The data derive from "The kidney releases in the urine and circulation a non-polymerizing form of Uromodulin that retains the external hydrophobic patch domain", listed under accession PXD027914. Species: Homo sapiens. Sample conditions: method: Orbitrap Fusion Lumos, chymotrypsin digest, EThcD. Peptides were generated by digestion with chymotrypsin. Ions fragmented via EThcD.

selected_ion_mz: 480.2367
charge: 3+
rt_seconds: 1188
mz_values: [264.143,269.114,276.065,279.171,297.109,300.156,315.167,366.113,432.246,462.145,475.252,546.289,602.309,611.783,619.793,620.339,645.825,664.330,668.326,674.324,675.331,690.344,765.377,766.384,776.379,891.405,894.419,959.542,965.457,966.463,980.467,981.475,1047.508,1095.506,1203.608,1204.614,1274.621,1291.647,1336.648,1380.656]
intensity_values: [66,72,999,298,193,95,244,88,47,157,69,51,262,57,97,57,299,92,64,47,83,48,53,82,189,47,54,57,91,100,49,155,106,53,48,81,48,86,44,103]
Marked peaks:
* 645.825 = c11^2
* 602.309 = c10^2
* 776.379 = c7
* 981.475 = y8
* 1047.508 = c9
* 966.463 = z8+H
* 619.793 = y10^2
* 664.330 = z5
* 965.457 = z8
* 675.331 = c6
* 766.384 = z6+H
* 475.252 = c4
* 668.326 = z11^2
* 611.783 = z10^2
* 894.419 = z7
* 765.377 = z6
* 1095.506 = z9+H
* 546.289 = c5
* 1203.608 = c10
* 674.324 = c6-H
* 891.405 = c8
* 1336.648 = z11+H
Top hit: SLQEAETDRRSF
Confidence: confident
Mods: none | Formula: C59H95N19O23 | Theoretical neutral mass: 1437.6848 Da | From protein: Protocadherin Fat 4 (FAT4, Q6V0I7) | Species: Homo sapiens | Order not fixed by the main ion series: Q3-E4